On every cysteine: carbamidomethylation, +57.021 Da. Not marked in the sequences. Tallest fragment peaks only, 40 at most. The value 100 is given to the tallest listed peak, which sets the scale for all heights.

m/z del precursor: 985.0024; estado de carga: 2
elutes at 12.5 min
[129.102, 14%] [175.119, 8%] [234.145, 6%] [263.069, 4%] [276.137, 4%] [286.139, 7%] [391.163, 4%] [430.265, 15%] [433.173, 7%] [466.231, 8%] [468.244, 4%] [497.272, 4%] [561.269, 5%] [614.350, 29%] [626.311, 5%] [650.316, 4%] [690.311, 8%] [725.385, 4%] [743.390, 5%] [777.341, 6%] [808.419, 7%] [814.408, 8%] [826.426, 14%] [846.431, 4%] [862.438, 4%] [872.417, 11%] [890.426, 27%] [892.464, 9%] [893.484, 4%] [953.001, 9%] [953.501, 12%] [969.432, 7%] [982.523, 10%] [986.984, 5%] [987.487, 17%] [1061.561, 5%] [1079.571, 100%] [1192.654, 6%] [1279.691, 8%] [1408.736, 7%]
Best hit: VADM(ox)KESLPPAAEPSPVSK (0.99)
Modified residues: oxidation on M4; Molecular formula: C85H141N21O30S; Bond coverage: 11 of 18; Observed mass: 1967.990 Da; Order taken from the database: V1-D3, P10-A12, P14-S15, P16-V17, S18-K19
Fragment assignments: 129.102 y1-H2O, 234.145 y2, 263.069 int. DM(ox), 276.137 int. M(ox)K, 286.139 b3, 391.163 int. DM(ox)K, 430.265 y4, 433.173 b4, 466.231 int. PPAAE, 468.244 int. PSPVS, 497.272 b5-CH4SO, 561.269 b5, 614.350 y6, 626.311 b6-CH4SO, 690.311 b6, 725.385 y7-H2O, 743.390 y7, 777.341 b7, 826.426 b8-CH4SO, 862.438 a8, 872.417 b8-H2O, 890.426 b8, 953.001 precursor-CH4SO++, 953.501 precursor-CH4SO++ isotope, 982.523 y10, 987.487 b9, 1061.561 y11-H2O, 1079.571 y11, 1192.654 y12, 1279.691 y13, 1408.736 y14

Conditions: The biological material was derived from Homo sapiens. Cleaved with trypsin. Dissociation method: HCD.